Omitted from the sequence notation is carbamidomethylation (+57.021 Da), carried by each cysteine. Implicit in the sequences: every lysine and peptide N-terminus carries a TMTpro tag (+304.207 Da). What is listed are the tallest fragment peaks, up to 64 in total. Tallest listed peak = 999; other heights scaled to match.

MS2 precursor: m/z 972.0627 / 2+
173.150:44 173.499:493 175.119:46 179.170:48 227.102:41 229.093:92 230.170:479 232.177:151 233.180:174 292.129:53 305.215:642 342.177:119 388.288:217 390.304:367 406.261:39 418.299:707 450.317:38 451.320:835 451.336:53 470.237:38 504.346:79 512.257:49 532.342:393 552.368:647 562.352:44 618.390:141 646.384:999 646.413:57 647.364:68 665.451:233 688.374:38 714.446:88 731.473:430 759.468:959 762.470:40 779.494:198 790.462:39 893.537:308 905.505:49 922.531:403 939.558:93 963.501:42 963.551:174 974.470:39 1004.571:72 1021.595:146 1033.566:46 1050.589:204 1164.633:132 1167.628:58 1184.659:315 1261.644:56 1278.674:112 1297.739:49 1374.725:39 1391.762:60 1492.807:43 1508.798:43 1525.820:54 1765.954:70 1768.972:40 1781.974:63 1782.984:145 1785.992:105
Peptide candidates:
- LNNIYQNNLTK	near certain, 99%
Modified residues: only the fixed ones; Formula: C74[13C]14H145N19[15N]4O25; Calculated monoisotopic mass: 1942.1133 Da; Precursor mass error: -1.3 ppm; Bonds covered: 10 of 10; Source protein: Glutathione reductase (Gsr, P70619); Position in protein: 52-62; Species: Rattus norvegicus
Ions assigned:
451.320	y1
552.368	y2
665.451	y3
779.494	y4
893.537	y5
1021.595	y6
1184.659	y7
1297.739	y8
1525.820	y10
418.299	b1
532.342	b2
646.384	b3
759.468	b4
922.531	b5
1050.589	b6
1164.633	b7
1278.674	b8
1391.762	b9
1492.807	b10
762.470	y4-NH3
1004.571	y6-NH3
1167.628	y7-NH3
1508.798	y10-NH3
905.505	b5-NH3
1033.566	b6-NH3
1261.644	b8-NH3
1374.725	b9-NH3
390.304	a1
504.346	a2
618.390	a3
731.473	a4
963.551	precursor-NH3(2+)
229.093	NN internal
292.129	YQ internal
342.177	NNI internal
470.237	QNNL internal
305.215	tag ion

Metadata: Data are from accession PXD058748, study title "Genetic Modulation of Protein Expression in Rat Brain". The biological material was derived from Rattus norvegicus. Conditions of this sample: material: whole brain. Protein cleavage by trypsin. Tandem mass spectra were obtained on Orbitrap Fusion by means of HCD fragmentation.